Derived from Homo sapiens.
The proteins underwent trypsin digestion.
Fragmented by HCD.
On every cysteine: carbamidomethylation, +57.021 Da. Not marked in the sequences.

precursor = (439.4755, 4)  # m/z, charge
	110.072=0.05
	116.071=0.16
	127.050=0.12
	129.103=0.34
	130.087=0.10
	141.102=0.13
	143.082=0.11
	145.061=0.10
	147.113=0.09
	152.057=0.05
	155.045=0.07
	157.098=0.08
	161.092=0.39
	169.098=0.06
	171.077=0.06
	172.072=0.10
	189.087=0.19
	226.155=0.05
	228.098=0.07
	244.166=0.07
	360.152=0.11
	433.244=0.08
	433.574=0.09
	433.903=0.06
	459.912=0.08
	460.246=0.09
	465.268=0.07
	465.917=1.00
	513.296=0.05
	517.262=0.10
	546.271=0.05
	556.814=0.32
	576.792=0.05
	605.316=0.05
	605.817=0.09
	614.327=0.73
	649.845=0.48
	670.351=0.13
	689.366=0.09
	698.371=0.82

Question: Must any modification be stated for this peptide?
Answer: Yes; deamidation on N7.

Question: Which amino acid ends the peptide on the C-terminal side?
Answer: K (lysine).

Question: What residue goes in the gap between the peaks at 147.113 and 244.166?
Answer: Difference 97.053, in line with proline (P) (residue mass 97.053).

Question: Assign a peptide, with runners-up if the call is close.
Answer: TSGNPAN[Deamidated]SARKPGSAGGPK (0.99)

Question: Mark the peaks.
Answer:
  127.050 internal SG-H2O
  129.103 y1-H2O
  130.087 y1-NH3
  141.102 internal PA-CO
  145.061 internal SG
  147.113 y1
  161.092 a2
  169.098 internal PA
  171.077 b2-H2O
  172.072 internal GN
  189.087 b2
  226.155 y2-H2O
  228.098 b3-H2O
  244.166 y2
  360.152 b4
  465.917 y15³⁺
  513.296 y11²⁺
  556.814 y12²⁺
  605.316 y13-H2O²⁺
  605.817 y13-NH3²⁺
  614.327 y13²⁺
  649.845 y14²⁺
  670.351 y8
  689.366 y15-H2O²⁺
  698.371 y15²⁺